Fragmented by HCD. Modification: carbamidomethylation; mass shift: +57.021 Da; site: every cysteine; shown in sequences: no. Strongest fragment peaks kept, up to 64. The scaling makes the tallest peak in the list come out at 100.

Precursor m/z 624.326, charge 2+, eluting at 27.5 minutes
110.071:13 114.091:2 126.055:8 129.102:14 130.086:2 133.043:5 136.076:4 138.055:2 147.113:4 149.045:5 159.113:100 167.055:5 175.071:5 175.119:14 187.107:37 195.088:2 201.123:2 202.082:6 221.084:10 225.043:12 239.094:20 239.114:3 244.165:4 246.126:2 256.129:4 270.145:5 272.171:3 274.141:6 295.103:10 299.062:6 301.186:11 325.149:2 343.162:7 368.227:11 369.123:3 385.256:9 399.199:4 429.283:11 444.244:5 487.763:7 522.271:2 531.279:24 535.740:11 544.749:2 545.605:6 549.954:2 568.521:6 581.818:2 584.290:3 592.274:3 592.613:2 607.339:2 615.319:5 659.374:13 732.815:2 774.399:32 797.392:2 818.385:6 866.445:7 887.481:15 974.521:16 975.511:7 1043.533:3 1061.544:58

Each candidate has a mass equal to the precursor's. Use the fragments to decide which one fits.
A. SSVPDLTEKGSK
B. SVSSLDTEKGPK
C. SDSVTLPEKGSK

Answer: B
Matched b and y ions stand at 5 for A, 14 for B and 1 for C.

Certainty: 0.99
Peak annotations: 147.113 -> y(1), 244.165 -> y(2), 301.186 -> y(3), 429.283 -> y(4), 659.374 -> y(6), 774.399 -> y(7), 887.481 -> y(8), 444.244 -> y(8)(2+), 974.521 -> y(9), 487.763 -> y(9)(2+), 1061.544 -> y(10), 531.279 -> y(10)(2+), 187.107 -> b(2), 274.141 -> b(3), 129.102 -> y(1)-H2O, 130.086 -> y(1)-NH3, 1043.533 -> y(10)-H2O, 522.271 -> y(10)-H2O(2+), 256.129 -> b(3)-H2O, 343.162 -> b(4)-H2O, 159.113 -> a(2), 615.319 -> p-H2O(2+), 175.071 -> internal SS, 201.123 -> internal SL